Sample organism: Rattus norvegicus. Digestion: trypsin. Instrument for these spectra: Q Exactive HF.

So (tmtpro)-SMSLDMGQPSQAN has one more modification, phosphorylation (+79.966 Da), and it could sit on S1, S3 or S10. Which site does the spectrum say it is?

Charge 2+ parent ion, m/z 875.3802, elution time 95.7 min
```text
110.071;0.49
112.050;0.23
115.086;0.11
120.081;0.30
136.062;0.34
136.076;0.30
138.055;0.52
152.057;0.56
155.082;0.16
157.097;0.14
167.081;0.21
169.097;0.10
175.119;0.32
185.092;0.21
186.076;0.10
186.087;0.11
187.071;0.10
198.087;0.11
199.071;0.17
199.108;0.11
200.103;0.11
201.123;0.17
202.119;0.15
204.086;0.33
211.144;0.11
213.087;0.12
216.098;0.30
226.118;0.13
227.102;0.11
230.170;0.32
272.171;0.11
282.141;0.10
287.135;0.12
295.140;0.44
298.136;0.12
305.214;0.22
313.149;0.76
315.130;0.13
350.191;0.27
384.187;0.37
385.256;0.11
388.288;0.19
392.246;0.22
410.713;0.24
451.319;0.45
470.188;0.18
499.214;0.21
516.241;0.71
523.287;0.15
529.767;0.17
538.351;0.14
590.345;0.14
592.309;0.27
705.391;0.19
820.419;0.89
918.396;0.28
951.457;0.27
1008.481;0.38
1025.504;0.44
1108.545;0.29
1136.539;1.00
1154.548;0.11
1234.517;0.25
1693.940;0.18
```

b1 at 392.246 and b2 at 523.287 can be matched with the modification on S3, but not with it on S1. The evidence from y5 at 516.241, b5 at 918.396 and b8 at 1234.517 fits S3 and not S10. It is on S3, making the peptide (tmtpro)-SMS(ph)LDMGQPSQAN.

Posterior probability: 99%
Ion assignments: y2-H2O = 186.087; y2-NH3 = 187.071; internal SQA = 287.135; internal QPS-H2O = 295.140; cleaved tag = 305.214; internal QPS = 313.149; y3-NH3 = 315.130; internal PSQA = 384.187; b1 = 392.246; y5-NH3 = 499.214; y5 = 516.241; b2 = 523.287; b3-H3PO4 = 592.309; b4-H3PO4 = 705.391; b5-H3PO4 = 820.419; b5 = 918.396; b6-H3PO4 = 951.457; b7-H3PO4 = 1008.481; b8-H3PO4 = 1136.539; b8 = 1234.517